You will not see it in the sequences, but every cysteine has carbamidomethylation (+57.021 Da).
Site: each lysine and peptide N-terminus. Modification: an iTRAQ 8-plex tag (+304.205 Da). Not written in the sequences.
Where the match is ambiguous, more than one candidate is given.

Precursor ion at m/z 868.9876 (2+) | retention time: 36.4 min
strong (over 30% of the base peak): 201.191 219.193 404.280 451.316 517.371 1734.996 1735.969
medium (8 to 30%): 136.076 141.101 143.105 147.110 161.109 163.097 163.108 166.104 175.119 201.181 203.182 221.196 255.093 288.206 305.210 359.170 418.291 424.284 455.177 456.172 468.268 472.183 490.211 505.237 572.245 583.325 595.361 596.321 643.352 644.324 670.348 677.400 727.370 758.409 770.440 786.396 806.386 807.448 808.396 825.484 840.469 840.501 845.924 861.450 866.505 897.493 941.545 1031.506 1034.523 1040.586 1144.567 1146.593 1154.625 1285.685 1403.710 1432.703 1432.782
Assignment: FMSGLPDFSK [99%]
Precursor mass error: +10.2 ppm; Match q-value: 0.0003; Protein match: Phosphatidate cytidylyltransferase (Ahy_A04g021136, A0A445DJH5); Residues: 76-85; Taxon: Arachis hypogaea; Observed mass: 1735.961 Da; Residues whose order the peaks leave open: P6-S9
Peak annotations:
whole tag 305.21
a(1) 424.28
y(1) 451.32
b(2) 583.33
y(9)++ 643.35
b(3) 670.35
b(4) 727.37
b(5) 840.47
y(5) 897.49
b(7)-H2O 1034.52
y(8) 1154.63
y(9) 1285.69

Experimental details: Derived from Arachis hypogaea. Enzyme: trypsin. Instrument of acquisition: TripleTOF 5600.